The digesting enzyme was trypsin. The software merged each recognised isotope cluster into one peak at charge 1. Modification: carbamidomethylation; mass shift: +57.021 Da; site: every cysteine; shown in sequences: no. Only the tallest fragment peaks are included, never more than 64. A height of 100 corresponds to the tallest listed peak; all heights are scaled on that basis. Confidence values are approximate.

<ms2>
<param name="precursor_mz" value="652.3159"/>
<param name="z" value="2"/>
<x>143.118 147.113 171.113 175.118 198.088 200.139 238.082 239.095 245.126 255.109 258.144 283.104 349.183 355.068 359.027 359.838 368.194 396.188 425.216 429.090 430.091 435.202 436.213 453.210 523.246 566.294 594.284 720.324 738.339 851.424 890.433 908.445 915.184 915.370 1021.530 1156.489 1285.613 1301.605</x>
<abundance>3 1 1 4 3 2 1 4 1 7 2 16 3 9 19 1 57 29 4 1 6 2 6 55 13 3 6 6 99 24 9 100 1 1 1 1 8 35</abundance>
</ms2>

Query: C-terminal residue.
R = arginine.

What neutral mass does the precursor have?
M = (m/z − 1.00728) × 2 = 1302.617 Da.

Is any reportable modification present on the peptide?
Yes. To report: cyclisation to pyroglutamate on the N-terminus.

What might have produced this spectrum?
{"[Gln->pyro-Glu]-QGGGIGLSGASSSSR": "firm, 99%"}

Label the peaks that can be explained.
y1 (175.118), y3 (349.183), y4 (436.213), y5 (523.246), y6 (594.284), y8 (738.339), y9 (851.424), y10 (908.445), y11 (1021.530), b4 (283.104), b5 (396.188), b6 (453.210), b7 (566.294), y2-NH3 (245.126), y8-H2O (720.324), y10-H2O (890.433), b6-H2O (435.202), a3 (198.088), a4 (255.109), a5 (368.194), a6 (425.216), GI-CO internal (143.118), GI internal (171.113), GLS internal (258.144)

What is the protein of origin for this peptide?
LOW QUALITY PROTEIN: myosin heavy chain, non-muscle (LOC118264677, A0A9R0E7Q1, Spodoptera frugiperda), residues 1931 to 1945 (other genes whose proteins hold it: 2).

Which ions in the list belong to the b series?
b4, b5, b6 and b7.

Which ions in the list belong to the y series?
y1, y3, y4, y5, y6, y8, y9, y10 and y11.

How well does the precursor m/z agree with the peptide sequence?
We calculate m/z 652.3155, so the error is +0.6 ppm.